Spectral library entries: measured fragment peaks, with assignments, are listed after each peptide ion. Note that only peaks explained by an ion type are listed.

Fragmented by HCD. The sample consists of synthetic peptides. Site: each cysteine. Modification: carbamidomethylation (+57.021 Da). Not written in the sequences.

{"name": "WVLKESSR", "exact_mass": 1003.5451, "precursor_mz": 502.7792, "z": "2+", "peak_mz": [830.441,818.478,719.405,702.375,656.376,606.323,527.333,494.268,478.227,460.217,409.739,399.241,360.207,349.184,303.663,286.155,258.160,242.186,175.119,159.092], "RelativeIntensity": [1.27,8.22,96.66,1.80,3.82,31.11,2.94,100.00,23.54,1.34,12.08,10.20,28.50,8.89,1.33,52.40,53.88,6.54,3.65,6.90], "assignment": ["b7","y7","y6","y6-NH3","b5","y5","b4","prec-NH3^2+","y4","y4-H2O","y7^2+","b3","y6^2+","y3","y5^2+","b2","a2","internal LK","y1","imm. W"]}
How sure: 99%

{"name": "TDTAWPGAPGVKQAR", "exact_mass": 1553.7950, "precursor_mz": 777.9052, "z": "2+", "peak_mz": [1166.659,980.564,963.541,883.516,826.491,755.451,738.423,583.823,575.247,557.236,547.250,502.309,490.785,442.261,389.167,378.231,371.156,361.171,318.130,300.119,290.132,288.119,258.122,226.119,217.082,175.120,173.092,159.092,155.081,101.071], "RelativeIntensity": [5.38,100.00,3.68,8.31,1.82,22.33,2.81,3.27,3.52,2.23,2.80,2.57,16.83,1.59,8.65,8.36,20.63,1.82,11.15,13.51,1.52,1.83,1.73,5.60,6.59,4.86,4.33,10.66,4.45,1.49], "assignment": ["y11","y10","y10-NH3","y9","y8","y7","y7-NH3","y11^2+","b5","b5-H2O","a5","y4","y10^2+","y9^2+","b4","y7^2+","b4-H2O","a4","b3","b3-H2O","a3","internal DTA","internal AW","internal PGA","b2","y1","internal TA","imm. W","internal PG","imm. Q"]}
How sure: 99%

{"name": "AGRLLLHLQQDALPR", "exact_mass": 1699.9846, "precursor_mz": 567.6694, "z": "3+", "peak_mz": [940.523,874.570,846.571,827.438,810.411,809.428,761.483,733.490,715.423,699.379,682.359,681.369,658.878,624.421,623.359,614.844,596.425,571.321,565.846,561.995,561.668,539.296,530.786,511.337,501.815,483.339,456.294,437.786,405.217,385.258,381.243,367.245,285.168,272.172,255.145,251.151,242.150,223.156,211.144,175.119,110.072], "RelativeIntensity": [29.91,8.90,5.39,60.12,20.24,6.66,44.05,11.75,3.64,55.79,9.02,3.80,13.85,76.52,22.50,5.48,18.30,33.17,7.03,27.99,4.60,12.36,3.46,15.07,25.05,4.41,50.50,27.23,9.38,8.02,96.23,100.00,5.55,22.80,19.03,6.85,8.64,4.15,3.35,14.05,54.70], "assignment": ["y8","b8","a8","y7","y7-NH3","y7-H2O","b7","a7","b13^2+","y6","y6-NH3","y6-H2O","b12^2+","b6","b11^2+","b11-NH3^2+","a6","y5","b10^2+","prec-NH3^3+","prec-H2O^3+","y9^2+","y9-NH3^2+","b5","b9^2+","a5","y4","b8^2+","y7-H2O^2+","y3","b7^2+","y3-H2O","b3","y2","y2-NH3","internal LH","internal LQ","internal LH-CO","internal LP","y1","imm. H"]}
How sure: 99%

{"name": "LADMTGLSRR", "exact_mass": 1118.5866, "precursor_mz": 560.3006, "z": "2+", "peak_mz": [1006.506,989.486,945.482,935.480,918.448,820.448,803.420,689.406,672.380,588.359,571.331,551.295,532.243,514.309,503.758,468.240,459.727,418.252,410.726,403.202,402.217,401.723,401.223,345.207,300.155,294.684,185.128,175.119,157.134,112.087], "RelativeIntensity": [1.66,9.20,9.11,5.07,15.46,3.97,4.95,7.70,14.15,7.96,13.55,23.19,1.90,1.70,14.40,18.18,3.12,2.25,100.00,1.74,2.25,3.54,2.77,4.35,21.15,1.72,10.20,20.18,14.30,4.15], "assignment": ["y9","y9-NH3","b9","y8","y8-NH3","y7","y7-NH3","y6","y6-NH3","y5","y5-NH3","prec-H2O^2+","b5","y4-NH3","y9^2+","y8^2+","y8-NH3^2+","y3","y7^2+","internal MTGL","y7-NH3^2+","y7-H2O^2+","y3-NH3","y6^2+","b3","y5^2+","b2","y1","a2","imm. R-NH3"]}
How sure: 99%

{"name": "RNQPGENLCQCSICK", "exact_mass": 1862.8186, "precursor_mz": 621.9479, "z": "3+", "peak_mz": [955.380,909.456,881.458,796.371,795.349,779.341,778.323,768.377,682.327,667.289,553.282,511.252,507.261,455.234,420.226,399.210,398.167,382.184,371.215,361.154,343.143,307.144,289.132,289.096,284.124,271.151,155.082,147.113,133.043,130.087,129.102,127.087], "RelativeIntensity": [15.88,12.49,20.09,61.57,7.84,20.15,20.85,18.18,43.60,20.86,21.64,9.30,17.92,9.89,7.26,75.83,8.80,11.38,27.22,8.20,11.77,65.09,11.20,19.36,14.65,13.73,20.98,38.99,43.16,29.35,100.00,13.87], "assignment": ["y7","b8","a8","b7","y6","b13^2+","y6-NH3","a7","b6","y5","b5","internal PGENL","y4","b8^2+","y3","b3","internal PGEN","b3-NH3","a3","internal CSI","internal CSI-H2O","y2","y2-H2O","internal CQ","internal PGE","b2","internal PG","y1","imm. C(cam)","y1-NH3","y1-H2O","internal PG-CO"]}
How sure: 99%